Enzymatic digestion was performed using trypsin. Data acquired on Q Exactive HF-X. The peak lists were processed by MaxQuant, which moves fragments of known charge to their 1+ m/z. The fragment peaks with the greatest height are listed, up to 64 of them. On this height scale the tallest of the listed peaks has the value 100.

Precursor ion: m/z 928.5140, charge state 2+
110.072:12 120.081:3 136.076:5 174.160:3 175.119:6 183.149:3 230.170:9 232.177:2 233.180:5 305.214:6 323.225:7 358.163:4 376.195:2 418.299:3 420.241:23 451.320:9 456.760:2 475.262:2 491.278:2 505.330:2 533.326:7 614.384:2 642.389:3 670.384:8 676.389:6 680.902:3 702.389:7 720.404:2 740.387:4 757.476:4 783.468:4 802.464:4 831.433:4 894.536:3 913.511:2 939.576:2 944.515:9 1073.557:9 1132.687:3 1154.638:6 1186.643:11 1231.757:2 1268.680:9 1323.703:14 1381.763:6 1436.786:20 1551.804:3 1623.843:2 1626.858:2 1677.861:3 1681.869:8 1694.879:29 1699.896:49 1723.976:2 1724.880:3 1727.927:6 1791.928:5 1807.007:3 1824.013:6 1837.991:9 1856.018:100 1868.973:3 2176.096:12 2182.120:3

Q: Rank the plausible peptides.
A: [+304.2071]-DIHLEIENLVNSR - firm, 99%

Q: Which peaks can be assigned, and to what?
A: imm. H (110.072) | y1 (175.119) | whole tag (305.214) | y3 (376.195) | b1 (420.241) | y4 (475.262) | a2 (505.330) | b2 (533.326) | a3 (642.389) | b3 (670.384) | y6 (702.389) | b4 (783.468) | y7 (831.433) | y8 (944.515) | y9 (1073.557) | b7 (1154.638) | y10 (1186.643) | b8 (1268.680) | y11 (1323.703) | b9 (1381.763) | y12 (1436.786) | precursor (1856.018)

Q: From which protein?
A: F-actin-monooxygenase MICAL3-like (LOC103048923, A0A9F5IF36), residues 495 to 507.

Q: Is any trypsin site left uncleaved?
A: Missed cleavages: none.

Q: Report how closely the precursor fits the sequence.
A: Calculated m/z: 928.5135; error: +0.6 ppm.

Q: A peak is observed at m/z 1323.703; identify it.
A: The ion at m/z 1323.703 is y11, corresponding to the last 11 residues (HLEIENLVNSR), charge 1+.